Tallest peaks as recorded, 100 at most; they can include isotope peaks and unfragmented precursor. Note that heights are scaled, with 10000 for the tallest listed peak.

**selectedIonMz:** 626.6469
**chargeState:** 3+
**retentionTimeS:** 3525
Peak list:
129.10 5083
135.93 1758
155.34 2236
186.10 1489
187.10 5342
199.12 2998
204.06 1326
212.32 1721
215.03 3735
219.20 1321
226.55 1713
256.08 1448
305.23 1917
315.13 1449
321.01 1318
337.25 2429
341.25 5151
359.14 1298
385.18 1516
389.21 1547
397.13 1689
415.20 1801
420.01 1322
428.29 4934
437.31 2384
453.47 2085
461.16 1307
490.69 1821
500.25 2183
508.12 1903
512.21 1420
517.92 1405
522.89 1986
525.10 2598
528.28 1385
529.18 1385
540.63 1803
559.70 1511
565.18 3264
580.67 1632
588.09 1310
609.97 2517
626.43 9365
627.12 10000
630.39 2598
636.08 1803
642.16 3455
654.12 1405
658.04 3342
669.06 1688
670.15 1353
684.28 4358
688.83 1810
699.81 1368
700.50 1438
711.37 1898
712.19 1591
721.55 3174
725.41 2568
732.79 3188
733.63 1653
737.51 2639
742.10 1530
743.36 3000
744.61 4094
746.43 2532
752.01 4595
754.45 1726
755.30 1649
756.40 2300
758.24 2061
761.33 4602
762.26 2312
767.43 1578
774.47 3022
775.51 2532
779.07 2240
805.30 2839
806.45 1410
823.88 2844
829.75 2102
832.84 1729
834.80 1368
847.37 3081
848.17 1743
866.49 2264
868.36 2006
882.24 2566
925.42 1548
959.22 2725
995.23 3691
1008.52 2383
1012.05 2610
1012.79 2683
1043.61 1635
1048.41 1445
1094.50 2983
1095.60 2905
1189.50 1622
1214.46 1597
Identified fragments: 256.08 b3, 341.25 y3, 428.29 y4, 490.69 y9^2, 565.18 y5, 732.79 y14^2, 761.33 y15^2, 866.49 y8 or b18^2, 1094.50 y10, 1214.46 b13
Putative peptide: GPTTGEGALDLSDVHSPPK (secure, 99%)
Formula: C80H128N22O30
Monoisotopic mass: 1876.9167 Da
Share of listed intensity explained: 13%
Protein match: Centrosomal protein 43 (CEP43, O95684)
Taxon: Homo sapiens
Observed mass: 1876.919 Da
Residues the ladder does not order: G1-T3, E6-L9, L11-D13, P17-K19

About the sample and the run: The material is from Homo sapiens. Protease: trypsin. Setup: Orbitrap Eclipse, HCD. Fragments were measured at unit resolution, so match them within 0.5 m/z.